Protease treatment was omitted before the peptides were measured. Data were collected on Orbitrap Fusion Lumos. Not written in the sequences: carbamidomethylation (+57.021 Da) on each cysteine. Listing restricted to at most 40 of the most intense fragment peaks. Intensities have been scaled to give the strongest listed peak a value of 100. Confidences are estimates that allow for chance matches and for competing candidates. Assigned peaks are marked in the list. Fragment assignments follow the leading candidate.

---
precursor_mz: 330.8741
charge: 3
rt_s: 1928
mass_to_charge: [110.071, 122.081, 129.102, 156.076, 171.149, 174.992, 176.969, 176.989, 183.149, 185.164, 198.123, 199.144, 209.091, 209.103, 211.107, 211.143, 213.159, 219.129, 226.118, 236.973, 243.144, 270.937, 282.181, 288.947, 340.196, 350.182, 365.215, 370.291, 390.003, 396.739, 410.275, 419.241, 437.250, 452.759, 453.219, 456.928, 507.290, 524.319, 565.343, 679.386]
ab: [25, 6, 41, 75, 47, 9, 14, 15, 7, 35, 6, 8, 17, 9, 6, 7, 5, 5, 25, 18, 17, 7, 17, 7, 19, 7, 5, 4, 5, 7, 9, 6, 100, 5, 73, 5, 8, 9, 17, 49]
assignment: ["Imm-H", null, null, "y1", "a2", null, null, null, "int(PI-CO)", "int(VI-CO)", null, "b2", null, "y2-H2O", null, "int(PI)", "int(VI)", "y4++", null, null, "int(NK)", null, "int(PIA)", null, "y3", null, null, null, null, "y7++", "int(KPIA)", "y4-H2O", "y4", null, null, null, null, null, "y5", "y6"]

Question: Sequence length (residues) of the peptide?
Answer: The peptide has 9 residues.

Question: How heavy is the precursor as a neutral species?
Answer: A neutral mass of 989.600 Da follows from (m/z − 1.00728) × 3.

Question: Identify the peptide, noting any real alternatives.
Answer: VVINKPIAH (prob. 0.99)

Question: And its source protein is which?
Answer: AP-4 complex subunit beta-1 (AP4B1, Q9Y6B7), residues 193 to 201.

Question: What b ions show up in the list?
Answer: b2.

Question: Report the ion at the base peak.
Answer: m/z 437.250 corresponds to y4, i.e. the last 4 residues (PIAH), charge 1+.